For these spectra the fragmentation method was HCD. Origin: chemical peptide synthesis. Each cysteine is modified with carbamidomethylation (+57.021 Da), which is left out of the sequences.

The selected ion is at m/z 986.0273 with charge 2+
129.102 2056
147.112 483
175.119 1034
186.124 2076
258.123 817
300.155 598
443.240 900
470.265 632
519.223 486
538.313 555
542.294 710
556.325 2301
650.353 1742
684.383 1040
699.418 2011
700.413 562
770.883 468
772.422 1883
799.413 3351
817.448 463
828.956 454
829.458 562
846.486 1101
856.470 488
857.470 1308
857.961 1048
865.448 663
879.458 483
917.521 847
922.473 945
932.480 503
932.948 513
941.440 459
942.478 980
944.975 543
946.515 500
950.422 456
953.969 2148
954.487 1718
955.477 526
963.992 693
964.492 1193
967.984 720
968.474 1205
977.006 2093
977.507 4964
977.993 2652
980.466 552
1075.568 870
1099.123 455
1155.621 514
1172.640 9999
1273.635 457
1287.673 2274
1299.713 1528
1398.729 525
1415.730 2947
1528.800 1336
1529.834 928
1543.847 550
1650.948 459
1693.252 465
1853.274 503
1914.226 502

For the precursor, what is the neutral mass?
The m/z less the proton mass (1.00728), all multiplied by 2, is 1970.040 Da.

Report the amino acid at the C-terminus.
Arginine [R].

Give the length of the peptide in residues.
Number of residues: 18.

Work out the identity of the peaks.
y1 = 175.12, internal GK = 186.12, b2 = 258.12, b4 = 443.24, b5-H2O = 538.31, b5 = 556.33, b6 = 684.38, y6 = 699.42, b7 = 799.41, y15++ = 828.96, y7-NH3 = 829.46, y7 = 846.49, y16++ = 857.47, y8 = 917.52, parent-NH3++ = 977.51, y11-NH3 = 1155.62, y11 = 1172.64, y12 = 1287.67, y13 = 1415.73, y14 = 1528.80

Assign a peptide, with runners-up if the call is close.
* AWGKIQDPGTAFPINSIR [very high]

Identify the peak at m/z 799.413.
Identity of m/z 799.413: b7 - the first 7 residues (AWGKIQD), charge 1+.

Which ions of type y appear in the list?
y1, y6, y7, y8, y11, y12, y13, y14, y15 and y16.

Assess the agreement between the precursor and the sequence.
The deviation from the calculated m/z of 986.0260 is +1.3 ppm.

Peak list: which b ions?
b2, b4, b5, b6 and b7.